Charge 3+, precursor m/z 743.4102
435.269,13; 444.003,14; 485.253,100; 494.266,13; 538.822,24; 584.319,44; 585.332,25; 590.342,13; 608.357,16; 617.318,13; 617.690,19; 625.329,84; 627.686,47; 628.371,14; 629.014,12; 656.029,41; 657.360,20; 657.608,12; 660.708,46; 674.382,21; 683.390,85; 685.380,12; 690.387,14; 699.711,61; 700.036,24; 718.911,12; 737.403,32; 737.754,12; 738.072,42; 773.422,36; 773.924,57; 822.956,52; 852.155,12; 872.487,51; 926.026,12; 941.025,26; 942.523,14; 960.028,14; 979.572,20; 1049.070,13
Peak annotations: {"625.329": "y11^2", "773.422": "y14^2 +PAK", "822.956": "y15^2 +V", "872.487": "y16^2 +V", "941.025": "y17^2 +H", "627.686": "y17^3", "660.708": "y18^3 +V", "485.253": "b4", "584.319": "b5 +V", "683.390": "b6 +V", "979.572": "b9 +PAK", "538.822": "b10^2 +P", "926.026": "b17^2", "1049.070": "b19^2 +DM", "737.403": "precursor-H2O^3", "435.269": "internal-VHVV", "773.924": "y14^2 isotope"}
Likeliest peptide: TFVHVVPAKPEGTFKLVDML (fairly high, 90%)
Molecular formula: C105H166N24O27S | Theoretical neutral mass: 2227.2075 Da | Matched intensity: 62% | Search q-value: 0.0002 | Source protein: Large ribosomal subunit protein bL27m (Mrpl27, Q99N92) | Protein positions: 129-148 | Species: Mus musculus | Measured neutral mass: 2227.209 Da

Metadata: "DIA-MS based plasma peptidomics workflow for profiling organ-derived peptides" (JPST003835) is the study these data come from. Sample organism: Mus musculus. Sample conditions: material: liver; extract: endogenous peptide extract. The workflow contained no protease digestion step. Data acquired on timsTOF HT.